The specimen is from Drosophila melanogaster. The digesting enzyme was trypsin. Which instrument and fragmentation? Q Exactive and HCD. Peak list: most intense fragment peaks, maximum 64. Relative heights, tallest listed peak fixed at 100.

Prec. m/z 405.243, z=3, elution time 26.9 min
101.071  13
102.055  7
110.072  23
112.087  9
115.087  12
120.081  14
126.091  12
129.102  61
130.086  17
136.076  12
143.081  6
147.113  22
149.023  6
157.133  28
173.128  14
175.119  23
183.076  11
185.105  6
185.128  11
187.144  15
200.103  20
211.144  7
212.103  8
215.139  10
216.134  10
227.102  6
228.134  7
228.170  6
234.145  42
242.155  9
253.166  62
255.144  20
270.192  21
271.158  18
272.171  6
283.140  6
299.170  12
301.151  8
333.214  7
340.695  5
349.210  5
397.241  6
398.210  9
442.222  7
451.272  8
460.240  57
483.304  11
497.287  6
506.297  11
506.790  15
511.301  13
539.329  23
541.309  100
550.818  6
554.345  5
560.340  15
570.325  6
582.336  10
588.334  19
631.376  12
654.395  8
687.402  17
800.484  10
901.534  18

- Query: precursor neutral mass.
  1212.707 Da, the result of (m/z minus 1.00728) times 3.

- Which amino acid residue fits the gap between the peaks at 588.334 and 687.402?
  They sit 99.068 apart, and that matches valine (V) (residue mass 99.068).

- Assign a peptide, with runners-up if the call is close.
  LAQTLVKPESK (confidence 0.99)

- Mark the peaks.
  immonium Q = 101.071, immonium E = 102.055, y1-H2O = 129.102, y1-NH3 = 130.086, y1 = 147.113, a2 = 157.133, b2 = 185.128, y2-H2O = 216.134, y2 = 234.145, int(AQT-H2O) = 283.140, int(AQT) = 301.151, y8++ = 451.272, y4 = 460.240, y9-H2O++ = 506.297, y9-NH3++ = 506.790, y10++ = 550.818, y5-H2O = 570.325, y5 = 588.334, y6 = 687.402, y7 = 800.484, y8 = 901.534

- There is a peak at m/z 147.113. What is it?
  You are looking at y1 at m/z 147.113, which corresponds to the last residue (K), charge 1+.

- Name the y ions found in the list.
  y1, y2, y4, y5, y6, y7, y8 and y10.

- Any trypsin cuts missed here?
  Missed cleavages: none.